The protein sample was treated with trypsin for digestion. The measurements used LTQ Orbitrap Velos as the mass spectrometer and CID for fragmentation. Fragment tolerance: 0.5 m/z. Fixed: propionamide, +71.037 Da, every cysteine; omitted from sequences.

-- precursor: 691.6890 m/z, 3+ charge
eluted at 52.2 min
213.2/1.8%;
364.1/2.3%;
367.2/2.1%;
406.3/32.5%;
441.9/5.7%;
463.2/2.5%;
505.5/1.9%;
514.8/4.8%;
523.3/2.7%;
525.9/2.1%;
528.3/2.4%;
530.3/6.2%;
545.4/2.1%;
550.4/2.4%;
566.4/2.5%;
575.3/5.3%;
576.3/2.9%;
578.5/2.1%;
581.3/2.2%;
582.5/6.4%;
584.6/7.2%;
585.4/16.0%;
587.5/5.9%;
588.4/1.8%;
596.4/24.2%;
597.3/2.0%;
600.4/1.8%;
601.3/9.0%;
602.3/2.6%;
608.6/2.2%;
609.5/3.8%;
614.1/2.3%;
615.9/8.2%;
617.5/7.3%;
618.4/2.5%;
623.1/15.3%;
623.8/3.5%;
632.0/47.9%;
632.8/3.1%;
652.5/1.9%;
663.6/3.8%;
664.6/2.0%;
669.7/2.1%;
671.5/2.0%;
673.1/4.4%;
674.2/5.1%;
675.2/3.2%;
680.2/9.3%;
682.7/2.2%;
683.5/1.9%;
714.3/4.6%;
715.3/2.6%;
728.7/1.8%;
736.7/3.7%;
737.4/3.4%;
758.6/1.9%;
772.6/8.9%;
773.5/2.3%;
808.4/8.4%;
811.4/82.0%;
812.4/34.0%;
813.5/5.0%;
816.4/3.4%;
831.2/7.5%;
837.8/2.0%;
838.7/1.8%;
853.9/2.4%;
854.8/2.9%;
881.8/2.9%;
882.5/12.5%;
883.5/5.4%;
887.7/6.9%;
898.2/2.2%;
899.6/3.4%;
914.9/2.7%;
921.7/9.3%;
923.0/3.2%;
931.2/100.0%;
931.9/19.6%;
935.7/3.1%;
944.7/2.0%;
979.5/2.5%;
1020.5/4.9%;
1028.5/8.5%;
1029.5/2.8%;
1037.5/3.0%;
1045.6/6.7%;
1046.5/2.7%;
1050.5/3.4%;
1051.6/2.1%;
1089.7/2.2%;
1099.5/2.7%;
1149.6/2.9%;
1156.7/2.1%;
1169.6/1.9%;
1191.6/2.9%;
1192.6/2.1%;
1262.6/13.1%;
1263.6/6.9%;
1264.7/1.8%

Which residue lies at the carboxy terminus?
Lysine (K).

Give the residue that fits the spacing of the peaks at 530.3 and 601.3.
They sit 71.0 apart, and that matches alanine (A) (residue mass 71.0).

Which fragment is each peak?
y3 +YGK (367.2), y4 +Y (530.3), y5 +A (601.3), y6 +L (714.3), y7 +P (811.4), y7^2 (406.3), y8 +A (882.5), y9 +Y (1045.6), y9^2 (523.3), y16^2 (931.2), b2 +VI (213.2), b5 +SLD (528.3), b8 +KNE (899.6), b9 +E (1028.5), b10 +Y (1191.6), b10^2 (596.4), b11 +A (1262.6), b11^2 (632.0), b12^2 +P (680.2), b14^2 +LA (772.6), b15^2 +Y (853.9), b11-18^2 (623.1), y5 iso1 (602.3), y6 iso1 (715.3), y7 iso1 (812.4), y8 iso1 (883.5), b9 iso1 (1029.5), y9 iso1 (1046.5), b10 iso1 (1192.6), b11 iso1 (1263.6)

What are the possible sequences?
VISLDKNEEYAPLAYYGK, probability 99%

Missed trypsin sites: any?
Cleavage did not occur after K6; the total is 1.